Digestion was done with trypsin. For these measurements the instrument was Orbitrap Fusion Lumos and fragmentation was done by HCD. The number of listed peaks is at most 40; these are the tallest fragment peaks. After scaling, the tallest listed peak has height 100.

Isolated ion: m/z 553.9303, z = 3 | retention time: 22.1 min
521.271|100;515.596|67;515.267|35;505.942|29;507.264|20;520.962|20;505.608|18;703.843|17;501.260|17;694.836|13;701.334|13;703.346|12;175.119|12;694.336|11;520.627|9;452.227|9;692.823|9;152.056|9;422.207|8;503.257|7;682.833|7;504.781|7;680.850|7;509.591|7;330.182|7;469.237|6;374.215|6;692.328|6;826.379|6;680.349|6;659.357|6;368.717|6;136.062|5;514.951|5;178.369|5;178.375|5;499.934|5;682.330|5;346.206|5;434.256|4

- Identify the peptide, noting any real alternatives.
  1) [TMTpro]-ERES[Phospho]DREAQR (0.99)

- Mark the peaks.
  - 175.119: y1
- 330.182: y5^2
- 374.215: y3
- 422.207: y7-H3PO4^2
- 434.256: b1
- 452.227: b5-H3PO4^2
- 503.257: y4
- 521.271: precursor-H3PO4^3
- 659.357: y5

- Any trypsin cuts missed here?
  Missed after R2 and R6; count 2.